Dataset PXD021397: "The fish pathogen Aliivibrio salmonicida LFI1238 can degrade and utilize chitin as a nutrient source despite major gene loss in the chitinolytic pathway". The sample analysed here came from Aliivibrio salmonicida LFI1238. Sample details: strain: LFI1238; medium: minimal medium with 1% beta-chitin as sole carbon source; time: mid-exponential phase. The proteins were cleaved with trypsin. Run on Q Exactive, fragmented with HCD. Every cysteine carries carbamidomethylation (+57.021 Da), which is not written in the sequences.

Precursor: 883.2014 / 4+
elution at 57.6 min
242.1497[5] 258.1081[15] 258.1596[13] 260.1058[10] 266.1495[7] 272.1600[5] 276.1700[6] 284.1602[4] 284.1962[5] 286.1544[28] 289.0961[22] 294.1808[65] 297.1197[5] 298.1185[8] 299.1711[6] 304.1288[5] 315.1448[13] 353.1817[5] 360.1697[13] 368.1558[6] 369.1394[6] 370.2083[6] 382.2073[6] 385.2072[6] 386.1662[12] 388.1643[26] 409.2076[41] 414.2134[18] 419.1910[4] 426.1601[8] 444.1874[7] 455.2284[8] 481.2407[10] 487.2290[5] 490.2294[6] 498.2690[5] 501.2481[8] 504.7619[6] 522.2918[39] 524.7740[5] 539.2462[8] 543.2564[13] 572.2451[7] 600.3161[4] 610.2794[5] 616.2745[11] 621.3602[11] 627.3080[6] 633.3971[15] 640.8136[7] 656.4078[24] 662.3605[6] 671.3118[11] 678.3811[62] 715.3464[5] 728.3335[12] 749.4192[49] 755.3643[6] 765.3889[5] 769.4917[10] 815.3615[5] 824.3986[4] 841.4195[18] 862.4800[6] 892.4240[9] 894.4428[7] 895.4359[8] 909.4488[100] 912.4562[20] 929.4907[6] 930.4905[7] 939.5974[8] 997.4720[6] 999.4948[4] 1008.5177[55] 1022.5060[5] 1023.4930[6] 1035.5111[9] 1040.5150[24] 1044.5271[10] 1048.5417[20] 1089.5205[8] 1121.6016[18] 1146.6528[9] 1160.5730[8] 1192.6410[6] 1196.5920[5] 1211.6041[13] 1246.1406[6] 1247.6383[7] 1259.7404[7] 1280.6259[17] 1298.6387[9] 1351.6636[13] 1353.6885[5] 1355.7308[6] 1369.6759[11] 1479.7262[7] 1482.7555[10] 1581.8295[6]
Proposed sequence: VWQEQGLAQPSVLAGHSLGEYSALVCAGVIDFK
Posterior probability: 0.99
PTMs: only the fixed ones
Molecular formula: C159H245N41O48S
Theoretical neutral mass: 3528.7711 Da
Error: +1.5 ppm
Intensity explained: 67%
Cleavages seen: 19 of 32
Assigned peaks:
909.45	y8
294.18	y2
678.38	y6
1008.52	y9
749.42	y7
409.21	y3
522.29	y4
286.15	b2
388.16	internal VCAG
1040.52	b9
289.10	internal CAG
912.46	b8
414.21	b3
1121.60	y10
841.42	b7
258.11	internal QE
543.26	b4
315.14	internal WQ
258.16	a2
728.33	b6
386.17	internal QEQ
671.31	b5
621.36	y5
1044.53	b20 2+
260.11	internal VC
892.42	y8-NH3
455.23	y8 2+
895.44	b8-NH3
1160.57	b22-H2O 2+
444.19	internal WQE
894.44	b8-H2O
266.15	internal PSV-H2O
572.25	internal WQEQ
1192.64	y11
276.17	y2-H2O
385.21	internal GVID
504.76	y9 2+
370.21	internal QGLA
368.16	internal QEQ-H2O
299.17	internal QGL
1023.49	b9-NH3
242.15	internal GLA
1022.51	b9-H2O
272.16	internal SAL
284.20	internal VLA
824.40	b7-NH3
284.16	internal PSV